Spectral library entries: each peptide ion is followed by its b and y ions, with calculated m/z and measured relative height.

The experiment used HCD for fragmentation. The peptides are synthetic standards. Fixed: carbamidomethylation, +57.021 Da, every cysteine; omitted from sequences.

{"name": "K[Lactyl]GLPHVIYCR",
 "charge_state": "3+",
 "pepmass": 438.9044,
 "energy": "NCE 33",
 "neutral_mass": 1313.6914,
 "mzs": [175.1190,258.1448,303.1739,352.7081,371.2289,468.2816,605.3406,704.4090],
 "intensities": [9999,3513,4148,885,8017,2663,3733,398],
 "assignment": ["y1","b2","b5(2+)","b6(2+)","b3","b4","b5","b6"]}

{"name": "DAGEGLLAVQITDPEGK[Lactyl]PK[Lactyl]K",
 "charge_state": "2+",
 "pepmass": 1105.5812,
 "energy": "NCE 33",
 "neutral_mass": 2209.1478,
 "mzs": [147.1128,187.0713,244.0928,347.2289,373.1354,430.1569,444.2816,543.2409,644.3978,656.3250,701.4192,727.3621,826.4305,830.4618,927.5146,932.4703,954.4891,1042.5415,1143.5892,1256.6732,1384.7318,1483.8003,1554.8374,1667.9214],
 "intensities": [383,1066,1695,730,197,751,9540,2223,632,1357,1826,1600,779,246,9999,214,210,2001,2756,2116,1927,2053,2021,545],
 "assignment": ["y1","b2","b3","y2","b4","b5","y3","b6","y4","b7","y5","b8","b9","y6","y7","b18(2+)","b10","y8","y9","y10","y11","y12","y13","y14"]}

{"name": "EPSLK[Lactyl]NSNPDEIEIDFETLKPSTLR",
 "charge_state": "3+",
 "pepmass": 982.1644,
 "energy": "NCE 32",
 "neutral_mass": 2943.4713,
 "mzs": [175.1190,227.1026,287.1714,389.2507,458.2847,476.2827,573.3355,596.3402,627.3348,653.8537,698.8332,701.4304,710.3958,741.3777,763.3545,774.9171,814.5145,831.4590,915.5622,942.4527,1002.0202,1044.6047,1059.0416,1102.5577,1154.5323,1159.5791,1186.5789,1191.6732,1259.6372,1283.5750,1306.7002,1316.1792,1396.6591,1419.7842,1525.7017,1548.8268,1638.7858,1661.9109,1790.9535],
 "intensities": [1319,1058,168,250,632,769,9999,2353,1091,1106,2098,2722,721,797,799,1509,1225,2012,770,1592,2751,1262,676,747,260,2419,209,1803,1710,1068,4235,515,1279,2641,197,2092,482,161,318],
 "assignment": ["y1","b2","y5(2+)","y3","y8(2+)","y4","y5","y10(2+)","b5","y11(2+)","b12(2+)","y6","y12(2+)","b6","b13(2+)","y13(2+)","y7","y14(2+)","y8","b8","y17(2+)","y9","y18(2+)","y19(2+)","b10","y20(2+)","b20(2+)","y10","y21(2+)","b11","y11","y22(2+)","b12","y12","b13","y13","b14","y14","y15"]}

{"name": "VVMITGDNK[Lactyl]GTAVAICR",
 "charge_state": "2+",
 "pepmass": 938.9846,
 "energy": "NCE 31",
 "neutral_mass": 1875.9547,
 "mzs": [175.1190,199.1441,330.1846,443.2686,544.3163,638.8193,715.3714,830.4077,847.4454,1030.5238,1259.6300,1333.6528],
 "intensities": [2120,9999,7660,785,623,118,697,320,1345,1077,322,2215],
 "assignment": ["y1","b2","b3","b4","b5","y11(2+)","b14(2+)","b8","y8","b9","b12","y12"]}

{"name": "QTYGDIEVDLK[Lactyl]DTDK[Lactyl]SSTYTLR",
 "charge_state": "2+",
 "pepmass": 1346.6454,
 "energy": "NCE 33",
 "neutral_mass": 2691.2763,
 "mzs": [175.1190,827.4258,1027.5419,1243.6165,1358.6434,1558.7595,1671.8436,1786.8705],
 "intensities": [6918,3081,6367,9999,6855,5932,4755,6342],
 "assignment": ["y1","y7","y8","y10","y11","y12","y13","y14"]}

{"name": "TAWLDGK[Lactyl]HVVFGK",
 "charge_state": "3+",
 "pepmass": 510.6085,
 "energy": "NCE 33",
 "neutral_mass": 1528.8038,
 "mzs": [147.1128,173.0921,204.1343,343.7029,351.2027,359.1714,443.7609,450.2711,472.2716,529.7851,549.3395,586.3271,679.3668,686.3984,714.8853,886.5145,943.5359,1058.5629,1171.6470],
 "intensities": [3899,8217,7646,1056,9999,1875,745,4907,4333,7157,2832,7226,2859,5585,433,800,3718,8661,2561],
 "assignment": ["y1","b2","y2","y6(2+)","y3","b3","y7(2+)","y4","y8(2+)","y9(2+)","y5","y10(2+)","y11(2+)","y6","y12(2+)","y7","y8","y9","y10"]}

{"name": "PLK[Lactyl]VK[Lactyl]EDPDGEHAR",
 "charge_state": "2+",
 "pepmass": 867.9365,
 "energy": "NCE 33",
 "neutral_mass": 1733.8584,
 "mzs": [175.1190,211.1441,411.2602,510.3286,569.2791,684.3060,781.3588,896.3857,1025.4282,1223.6154,1225.5443,1324.6128,1524.7289],
 "intensities": [2018,771,7870,2317,4560,840,9999,1594,2239,1039,4426,4204,1036],
 "assignment": ["y1","b2","b3","b4","y5","y6","y7","y8","y9","b10","y10","y11","y12"]}

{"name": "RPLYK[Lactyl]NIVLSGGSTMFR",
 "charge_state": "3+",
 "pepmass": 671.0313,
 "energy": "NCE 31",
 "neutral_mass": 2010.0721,
 "mzs": [175.1190,254.1611,321.1574,322.1874,365.7159,367.2452,421.6949,422.7374,453.2278,479.2794,527.7711,528.8137,530.3085,554.2755,584.3132,585.3557,641.3076,641.3347,657.3824,698.3290,730.4246,755.3505,842.3825,844.4676,955.4666,957.5516,1054.5350,1056.6200,1169.7041,1256.7361,1281.6620,1457.8110],
 "intensities": [4519,1698,136,922,889,509,348,3701,1105,5576,370,1125,1380,1339,548,1689,925,127,40,2248,1016,5107,9999,6635,8959,5873,3169,3640,982,173,104,93],
 "assignment": ["y1","b2","y5(2+)","y2","b5(2+)","b3","y8(2+)","b6(2+)","y3","b7(2+)","y10(2+)","b8(2+)","b4","y4","y11(2+)","b9(2+)","y5","y12(2+)","b11(2+)","y6","b5","y7","y8","b6","y9","b7","y10","b8","b9","b10","y12","b13"]}

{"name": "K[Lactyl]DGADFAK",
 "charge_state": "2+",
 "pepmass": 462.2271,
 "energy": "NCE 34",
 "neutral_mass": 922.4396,
 "mzs": [147.1128,218.1499,316.1503,365.2183,373.1718,389.1743,444.2089,480.2453,551.2824,559.2358,608.3038,706.3043,723.3308,777.3414],
 "intensities": [3877,4255,2605,4392,1284,172,436,1665,726,1395,8891,734,9999,88],
 "assignment": ["y1","y2","b2","y3","b3","b7(2+)","b4","y4","y5","b5","y6","b6","y7","b7"]}